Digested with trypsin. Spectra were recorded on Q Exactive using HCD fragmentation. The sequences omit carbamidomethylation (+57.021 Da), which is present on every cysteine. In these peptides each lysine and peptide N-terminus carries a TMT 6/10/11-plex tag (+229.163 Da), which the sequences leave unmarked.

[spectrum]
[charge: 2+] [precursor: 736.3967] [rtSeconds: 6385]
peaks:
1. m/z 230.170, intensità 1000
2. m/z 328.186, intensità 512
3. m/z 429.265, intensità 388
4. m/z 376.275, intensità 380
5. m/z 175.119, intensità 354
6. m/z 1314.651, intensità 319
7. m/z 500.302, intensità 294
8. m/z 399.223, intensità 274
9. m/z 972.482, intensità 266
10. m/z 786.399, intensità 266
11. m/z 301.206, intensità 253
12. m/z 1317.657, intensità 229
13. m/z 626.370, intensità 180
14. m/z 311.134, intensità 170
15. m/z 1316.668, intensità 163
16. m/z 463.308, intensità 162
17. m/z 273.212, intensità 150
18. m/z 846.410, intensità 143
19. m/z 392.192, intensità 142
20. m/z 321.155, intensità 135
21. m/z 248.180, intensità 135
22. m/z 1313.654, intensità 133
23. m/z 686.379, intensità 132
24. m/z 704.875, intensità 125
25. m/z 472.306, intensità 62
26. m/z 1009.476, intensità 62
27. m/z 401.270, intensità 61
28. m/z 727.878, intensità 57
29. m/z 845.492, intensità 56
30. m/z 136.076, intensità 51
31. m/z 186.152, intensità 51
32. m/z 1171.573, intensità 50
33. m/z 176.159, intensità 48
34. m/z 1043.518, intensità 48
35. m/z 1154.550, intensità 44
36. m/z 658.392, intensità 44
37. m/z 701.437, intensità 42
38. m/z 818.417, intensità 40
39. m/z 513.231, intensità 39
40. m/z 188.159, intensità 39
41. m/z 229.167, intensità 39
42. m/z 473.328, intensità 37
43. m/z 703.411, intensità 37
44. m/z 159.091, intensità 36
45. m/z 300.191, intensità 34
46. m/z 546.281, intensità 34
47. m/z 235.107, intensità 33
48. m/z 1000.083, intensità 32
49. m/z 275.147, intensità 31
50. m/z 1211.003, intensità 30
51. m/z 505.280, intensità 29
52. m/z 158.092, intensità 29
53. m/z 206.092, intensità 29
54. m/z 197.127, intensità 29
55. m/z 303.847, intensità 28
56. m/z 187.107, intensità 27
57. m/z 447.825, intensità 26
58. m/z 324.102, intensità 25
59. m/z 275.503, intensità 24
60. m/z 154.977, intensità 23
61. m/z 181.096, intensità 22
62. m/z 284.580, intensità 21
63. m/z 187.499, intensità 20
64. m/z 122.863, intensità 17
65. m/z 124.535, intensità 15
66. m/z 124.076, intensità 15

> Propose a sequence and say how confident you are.
AQAWCYSK
Conf.: 90%
Other contenders: none close

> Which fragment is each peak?
136.076 = imm Y, 159.091 = imm W, 230.170 = tag ion, 273.212 = a1, 301.206 = b1, 376.275 = y1, 401.270 = a2, 429.265 = b2, 463.308 = y2, 472.306 = a3, 500.302 = b3, 626.370 = y3, 686.379 = b4, 727.878 = precursor-NH3^2, 786.399 = y4, 818.417 = a5, 846.410 = b5, 972.482 = y5, 1009.476 = b6, 1043.518 = y6, 1154.550 = y7-NH3, 1171.573 = y7

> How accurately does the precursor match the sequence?
The m/z should be 736.3920 in theory, so the error is +6.3 ppm.

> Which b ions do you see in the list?
b1, b2, b3, b4, b5 and b6.

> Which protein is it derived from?
Ras-related protein Rab-7a (RAB7A, P51149), residues 139 to 146.

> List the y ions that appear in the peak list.
y1, y2, y3, y4, y5, y6 and y7.